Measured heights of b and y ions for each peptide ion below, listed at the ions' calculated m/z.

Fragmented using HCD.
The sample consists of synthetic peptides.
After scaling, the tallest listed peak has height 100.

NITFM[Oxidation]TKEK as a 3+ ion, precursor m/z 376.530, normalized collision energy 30
(652.333,100) = y5
(400.205,97) = y6++
(147.113,56) = y1
(505.298,54) = y4
(450.728,51) = y7++
(326.670,34) = y5++
(276.155,24) = y2
(404.250,20) = y3
(799.402,18) = y6
(228.134,8) = b2
(253.153,8) = y4++
(900.450,4) = y7

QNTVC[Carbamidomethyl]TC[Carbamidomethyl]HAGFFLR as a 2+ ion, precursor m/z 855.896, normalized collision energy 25
(1268.566,100) = y10
(1108.536,47) = y9
(710.398,28) = y6
(634.787,26) = y10++
(639.361,25) = y5
(734.845,23) = y12++
(443.225,19) = b4
(344.156,19) = b3
(243.109,18) = b2
(1007.488,17) = y8

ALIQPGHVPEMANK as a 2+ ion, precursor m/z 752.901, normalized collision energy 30
(1079.530,100) = y10
(689.329,72) = y6
(185.128,33) = b2
(298.213,31) = b3
(540.269,29) = y10++
(147.113,22) = y1
(816.473,14) = b8
(261.156,12) = y2
(463.232,12) = y8++
(463.233,12) = y4
(788.397,9) = y7
(717.382,9) = y13++
(426.271,8) = b4
(660.840,7) = y12++
(332.193,7) = y3
(982.477,7) = y9
(925.456,6) = y8
(1173.609,3) = b11
(604.298,3) = y11++
(1042.568,2) = b10

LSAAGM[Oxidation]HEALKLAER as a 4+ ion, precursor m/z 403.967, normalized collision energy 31
(488.283,100) = y4
(671.351,83) = y12++
(533.804,74) = y9++
(375.199,67) = y3
(635.832,57) = y11++
(447.903,51) = y12+++
(616.378,36) = y5
(175.119,30) = y1
(800.499,28) = y7
(471.582,26) = y13+++
(201.123,24) = b2
(929.541,22) = y8
(424.224,19) = y11+++
(308.692,15) = y5++
(729.462,15) = y6
(607.322,13) = y10++
(500.593,13) = y14+++
(304.162,11) = y2
(465.274,9) = y8++
(400.753,9) = y7++
(1066.600,7) = y9
(706.869,7) = y13++
(356.205,7) = y9+++
(244.645,6) = y4++
(405.217,5) = y10+++
(884.393,4) = b9
(365.235,4) = y6++
(563.290,2) = b11++
(400.219,1) = b5
(272.160,1) = b3

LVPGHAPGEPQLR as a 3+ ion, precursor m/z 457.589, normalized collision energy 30
(796.431,100) = y7
(579.804,56) = y11++
(513.314,29) = y4
(867.468,25) = y8
(213.160,23) = b2
(502.767,16) = y9++
(257.161,15) = y4++
(531.278,6) = y10++
(398.719,5) = y7++
(699.378,5) = y6
(175.119,5) = y1
(288.203,2) = y2
(629.339,2) = y12++
(416.262,2) = y3
(642.357,1) = y5
(1061.549,1) = y10

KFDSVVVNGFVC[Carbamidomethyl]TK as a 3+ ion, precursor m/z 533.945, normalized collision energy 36
(408.191,100) = y3
(577.298,89) = b5
(507.260,87) = y4
(676.366,86) = b6
(711.349,55) = y6
(825.392,51) = y7
(248.160,24) = y2
(147.113,20) = y1
(654.328,19) = y5
(391.198,16) = b3
(924.461,14) = y8
(775.435,12) = b7
(478.230,11) = b4
(276.171,8) = b2

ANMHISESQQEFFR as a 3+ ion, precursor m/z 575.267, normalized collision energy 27
(726.357,100) = y5
(598.298,98) = y4
(469.256,71) = y3
(567.271,38) = b5
(783.345,34) = b7
(322.187,27) = y2
(454.187,25) = b4
(870.377,22) = b8
(175.119,21) = y1
(435.692,18) = b8++
(654.303,17) = b6
(499.722,16) = b9++
(998.436,13) = b9
(186.087,13) = b2
(854.416,12) = y6
(563.751,9) = b10++
(392.176,8) = b7++
(363.682,7) = y5++
(628.272,6) = b11++
(941.448,4) = y7
(427.711,3) = y6++
(769.856,3) = y12++
(1126.495,3) = b10
(235.132,2) = y3++
(826.878,2) = y13++
(327.655,2) = b6++
(704.336,2) = y11++
(1255.537,1) = b11
(1157.522,1) = y9

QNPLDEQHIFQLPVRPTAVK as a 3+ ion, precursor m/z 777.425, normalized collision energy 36
(867.541,100) = y8
(1255.752,74) = y11
(147.113,32) = y1
(980.625,29) = y9
(243.109,26) = b2
(1368.836,25) = y12
(1044.584,23) = y18++
(753.451,14) = y13++
(515.319,11) = y5
(939.515,11) = y16++
(1505.895,9) = y13
(882.002,9) = y15++
(246.181,7) = y2
(671.420,6) = y6
(996.057,3) = y17++
(684.922,3) = y12++
(434.274,3) = y8++
(628.380,3) = y11++
(817.480,3) = y14++
(770.488,3) = y7
(340.162,2) = b3

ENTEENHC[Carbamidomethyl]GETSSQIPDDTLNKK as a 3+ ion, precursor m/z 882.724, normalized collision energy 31
(930.489,100) = y8
(465.748,26) = y8++
(1043.573,11) = y9
(718.409,6) = y6
(1475.534,6) = b13
(603.382,5) = y5
(1603.593,5) = b14
(833.436,5) = y7
(244.093,5) = b2
(802.300,5) = b14++
(389.251,4) = y3
(738.271,4) = b13++
(965.452,4) = y17++
(147.113,3) = y1

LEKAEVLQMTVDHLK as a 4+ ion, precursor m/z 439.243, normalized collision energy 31
(712.399,100) = y6
(670.377,83) = b6
(512.283,82) = y4
(611.351,79) = y5
(397.256,51) = y3
(843.439,44) = y7
(571.309,40) = b5
(147.113,26) = y1
(260.197,26) = y2
(356.703,22) = y6++
(783.461,22) = b7
(422.223,19) = y7++
(243.134,18) = b2
(442.266,16) = b4
(456.263,14) = b8++
(392.234,12) = b7++
(572.308,11) = b10++
(306.179,10) = y5++
(911.520,10) = b8
(335.692,9) = b6++
(371.229,7) = b3
(679.355,7) = b12++
(971.498,7) = y8
(542.795,6) = y9++
(199.132,5) = y3++
(486.253,4) = y8++
(692.369,4) = y12++
(286.158,4) = b5++
(592.329,3) = y10++
(256.645,3) = y4++
(362.199,3) = y9+++
(438.236,2) = y11+++
(547.627,2) = y14+++
(498.926,2) = b13+++
(521.784,2) = b9++
(1084.582,1) = y9

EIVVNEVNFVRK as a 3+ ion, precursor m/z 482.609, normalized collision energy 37
(663.394,100) = y5
(147.113,72) = y1
(1005.548,53) = y8
(762.462,50) = y6
(503.277,38) = y8++
(243.134,37) = b2
(891.505,32) = y7
(552.812,23) = y9++
(549.351,22) = y4
(402.282,15) = y3
(303.214,14) = y2
(332.200,13) = y5++
(446.256,10) = y7++

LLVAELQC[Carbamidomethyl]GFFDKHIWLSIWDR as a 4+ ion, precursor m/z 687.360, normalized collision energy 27
(840.755,100) = y20+++
(227.175,48) = b2
(807.732,47) = y19+++
(975.505,16) = y7
(784.053,15) = y18+++
(878.449,11) = y21+++
(990.483,11) = y15++
(741.039,9) = y17+++
(789.425,7) = y6
(1111.054,6) = y17++
(910.468,6) = y14++
(676.341,6) = y5
(175.119,6) = y1
(326.244,5) = b3
(1054.512,5) = y16++
(881.957,3) = y13++
(589.309,3) = y4